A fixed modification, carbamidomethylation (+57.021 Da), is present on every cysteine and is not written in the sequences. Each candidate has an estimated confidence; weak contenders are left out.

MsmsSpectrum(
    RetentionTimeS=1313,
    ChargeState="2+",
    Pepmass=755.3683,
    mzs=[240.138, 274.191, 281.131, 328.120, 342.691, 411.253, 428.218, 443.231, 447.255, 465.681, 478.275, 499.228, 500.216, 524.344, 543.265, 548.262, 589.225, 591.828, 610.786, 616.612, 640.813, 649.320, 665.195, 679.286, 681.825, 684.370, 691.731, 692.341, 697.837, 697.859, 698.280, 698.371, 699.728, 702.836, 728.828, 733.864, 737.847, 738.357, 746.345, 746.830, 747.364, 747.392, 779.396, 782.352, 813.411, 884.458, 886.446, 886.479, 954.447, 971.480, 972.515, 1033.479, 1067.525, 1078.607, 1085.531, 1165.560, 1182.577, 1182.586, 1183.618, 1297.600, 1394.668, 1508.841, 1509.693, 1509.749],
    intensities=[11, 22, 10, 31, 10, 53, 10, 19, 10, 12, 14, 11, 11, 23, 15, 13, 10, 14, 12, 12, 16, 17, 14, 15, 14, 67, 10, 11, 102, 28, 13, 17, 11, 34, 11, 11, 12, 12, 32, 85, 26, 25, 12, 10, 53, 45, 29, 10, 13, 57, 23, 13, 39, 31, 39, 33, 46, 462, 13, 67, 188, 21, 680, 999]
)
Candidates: {"KQGEITASGCPFSK": "very likely"}
Formula: C64H104N18O22S
Error: -4.8 ppm
Intensity explained: 29%
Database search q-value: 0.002
Residues whose order the peaks leave open: K1-E4, T6-A7, S8-C10, P11-K14
Assigned peaks:
y4: 478.275
y7: 782.352
y9: 954.447
y10: 1067.525
b4: 443.231
b2-NH3: 240.138
b9-NH3^2: 428.218
precursor: 1509.749

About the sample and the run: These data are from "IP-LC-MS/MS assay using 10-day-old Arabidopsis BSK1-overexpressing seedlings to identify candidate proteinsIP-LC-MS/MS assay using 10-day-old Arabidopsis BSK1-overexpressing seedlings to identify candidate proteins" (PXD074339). The sample was prepared from Arabidopsis thaliana. Conditions of this sample: material: seedlings; time: 10 days; extract: anti-GFP immunoprecipitation. Proteolysis: trypsin. Recorded with CID fragmentation (instrument: timsTOF Pro).